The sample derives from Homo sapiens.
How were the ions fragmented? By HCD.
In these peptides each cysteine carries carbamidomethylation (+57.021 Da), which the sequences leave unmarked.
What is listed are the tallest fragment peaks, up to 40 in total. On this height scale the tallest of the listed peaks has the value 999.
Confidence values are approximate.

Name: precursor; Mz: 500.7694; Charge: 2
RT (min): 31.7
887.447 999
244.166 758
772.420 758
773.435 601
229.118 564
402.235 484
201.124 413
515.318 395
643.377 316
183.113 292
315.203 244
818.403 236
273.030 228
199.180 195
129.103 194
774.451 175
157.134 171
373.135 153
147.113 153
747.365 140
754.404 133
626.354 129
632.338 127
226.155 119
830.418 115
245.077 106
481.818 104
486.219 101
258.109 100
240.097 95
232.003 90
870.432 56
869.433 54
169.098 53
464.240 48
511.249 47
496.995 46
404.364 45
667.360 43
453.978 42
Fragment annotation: y8+ 887.447; y2+ 244.166; y7+ 772.420; b2+ 229.118; y4+ 402.235; a2+ 201.124; y5+ 515.318; y6+ 643.377; y3+ 315.203; y1-H2O+ 129.103; int. DEQ 373.135; y1+ 147.113; y7-H2O+ 754.404; y6-NH3+ 626.354; y2-H2O+ 226.155; int. DE 245.077; b4+ 486.219; int. EQ 258.109; int. EQ-H2O 240.097; y8-H2O+ isotope 870.432; y8-H2O+ 869.433; int. AP 169.098
Proposed sequence: LDEQLSAPK (secure, 99%)
Molecular formula: C43H73N11O16; Intensity explained: 70%; Backbone bonds with an ion: 8 of 8; Protein match: CCR4-NOT transcription complex subunit 1 (CNOT1, A5YKK6); Taxon: Homo sapiens; Order not shown by the fragments: none